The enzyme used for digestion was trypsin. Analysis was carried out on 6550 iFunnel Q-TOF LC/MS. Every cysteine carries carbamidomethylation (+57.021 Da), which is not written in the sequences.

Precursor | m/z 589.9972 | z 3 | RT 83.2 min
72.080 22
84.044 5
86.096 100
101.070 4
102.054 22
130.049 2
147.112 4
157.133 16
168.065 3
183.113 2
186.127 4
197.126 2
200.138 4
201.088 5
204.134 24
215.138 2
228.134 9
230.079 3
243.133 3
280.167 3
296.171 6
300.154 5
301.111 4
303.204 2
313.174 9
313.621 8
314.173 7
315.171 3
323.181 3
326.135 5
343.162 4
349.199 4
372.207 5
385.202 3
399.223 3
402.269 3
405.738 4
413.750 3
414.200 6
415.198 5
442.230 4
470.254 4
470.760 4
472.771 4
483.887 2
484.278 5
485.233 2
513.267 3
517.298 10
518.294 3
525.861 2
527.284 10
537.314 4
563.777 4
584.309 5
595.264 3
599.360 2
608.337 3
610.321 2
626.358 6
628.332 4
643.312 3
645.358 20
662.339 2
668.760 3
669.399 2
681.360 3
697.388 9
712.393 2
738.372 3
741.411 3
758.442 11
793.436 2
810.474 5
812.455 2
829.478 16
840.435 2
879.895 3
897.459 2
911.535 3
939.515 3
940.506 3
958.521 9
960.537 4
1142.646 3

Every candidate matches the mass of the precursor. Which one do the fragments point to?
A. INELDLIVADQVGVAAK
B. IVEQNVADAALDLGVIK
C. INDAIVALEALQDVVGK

The answer is C. Counting the matched b and y ions gives 3 for A, 3 for B and 19 for C.

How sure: 99%
Interpreted peaks:
86.096  imm L/I
204.134  y2
102.054  imm E
72.080  imm V
645.358  y6
829.478  y8
758.442  y7
517.298  y5
527.284  b5
228.134  b2
958.521  y9
697.388  b7
314.173  y6-H2O 2+
414.200  b4
626.358  b6
84.044  imm E-H2O
300.154  internal DAI
810.474  b8
201.088  internal EA
326.135  b3-NH3
470.760  y9-H2O 2+
200.138  a2
628.332  y6-NH3
343.162  b3
101.070  imm Q
442.230  internal EALQ
147.112  y1
402.269  y4
323.181  y6 2+
940.506  y9-H2O
939.515  b9
608.337  b6-H2O
230.079  internal ND
1142.646  y11
315.171  a3
243.133  internal LE
399.223  internal DAIV
741.411  y7-NH3
303.204  y3
812.455  y8-NH3
215.138  internal LE-CO